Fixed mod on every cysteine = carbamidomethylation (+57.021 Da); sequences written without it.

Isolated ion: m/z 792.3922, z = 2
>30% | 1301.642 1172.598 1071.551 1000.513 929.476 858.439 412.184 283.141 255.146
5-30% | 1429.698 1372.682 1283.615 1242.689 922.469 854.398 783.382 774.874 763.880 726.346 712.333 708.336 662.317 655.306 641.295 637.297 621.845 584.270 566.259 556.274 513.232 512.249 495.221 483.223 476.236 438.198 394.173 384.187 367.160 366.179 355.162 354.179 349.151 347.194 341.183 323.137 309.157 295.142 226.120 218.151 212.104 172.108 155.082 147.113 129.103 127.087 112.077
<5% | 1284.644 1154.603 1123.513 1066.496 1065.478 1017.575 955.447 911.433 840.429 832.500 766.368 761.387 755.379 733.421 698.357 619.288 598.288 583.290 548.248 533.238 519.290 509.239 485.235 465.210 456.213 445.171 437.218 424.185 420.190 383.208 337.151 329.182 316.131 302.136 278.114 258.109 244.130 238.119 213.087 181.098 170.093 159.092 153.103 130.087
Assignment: GPGAETAAAPVWEEAK 0.99
Chemical formula: C70H106N18O24; Monoisotopic mass: 1582.7627 Da; Mass error: +4.5 ppm; Matched intensity: 80%; Bonds covered: 15 of 15; Organism: Homo sapiens; Order taken from the database: none
Fragment assignments: 858.439 = y7 | 1000.513 = y9 | 1172.598 = y11 | 929.476 = y8 | 1071.551 = y10 | 255.146 = a4 | 1301.642 = y12 | 283.141 = b4 | 412.184 = b5 | 662.317 = y5 | 212.104 = b3 | 783.382 = precursor-18^2+ | 566.259 = b7-18 | 355.162 = internal PGAE | 155.082 = b2 | 476.236 = y4 | 726.346 = b9 | 495.221 = b6-18 | 584.270 = b7 | 708.336 = b9-18 | 127.087 = a2 | 394.173 = b5-18 | 1429.698 = y14 | 637.297 = b8-18 | 712.333 = internal PVWEEA | 655.306 = b8 | 513.232 = b6 | 218.151 = y2 | 226.120 = internal PGA | 641.295 = internal PVWEE | 347.194 = y3 | 384.187 = a5 | 512.249 = internal PVWE | 922.469 = b11 | 763.880 = y15^2+ | 129.103 = y1-18 | 147.113 = y1 | 1372.682 = y13 | 556.274 = a7 | 761.387 = y6 | 329.182 = y3-18 | 840.429 = y7-18 | 258.109 = internal GAE | 456.213 = internal PGAET | 316.131 = internal WE | 159.092 = imm W | 485.235 = a6 | 244.130 = internal TAA | 383.208 = internal PVW | 302.136 = internal AET | 130.087 = y1-17 | 445.171 = internal WEE

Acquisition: Origin (species): Homo sapiens. The method of fragmentation was HCD.